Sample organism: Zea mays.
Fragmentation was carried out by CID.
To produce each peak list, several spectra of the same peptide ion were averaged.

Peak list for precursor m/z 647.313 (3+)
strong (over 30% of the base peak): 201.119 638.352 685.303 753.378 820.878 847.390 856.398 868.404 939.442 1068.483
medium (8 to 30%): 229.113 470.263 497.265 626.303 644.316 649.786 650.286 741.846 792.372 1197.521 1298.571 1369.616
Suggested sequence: DIAGTLATEEADDPAHVSK
Confidence: 99%
Also possible: none
Formula: C81H130N22O33
Calculated monoisotopic mass: 1938.9171 Da
Share of listed intensity explained: 92%
Fragment annotation: 856.40 (y17^2+), 638.35 (y6), 820.88 (y16^2+), 868.40 (y8), 939.44 (y9), 1068.48 (y10), 753.38 (y7), 201.12 (a2), 685.30 (y13^2+), 847.39 (y17-18^2+), 792.37 (y15^2+), 1298.57 (y12), 650.29 (y12^2+ M+1), 1197.52 (y11), 741.85 (y14^2+), 649.79 (y12^2+), 229.11 (b2), 470.26 (y4), 1369.62 (y13)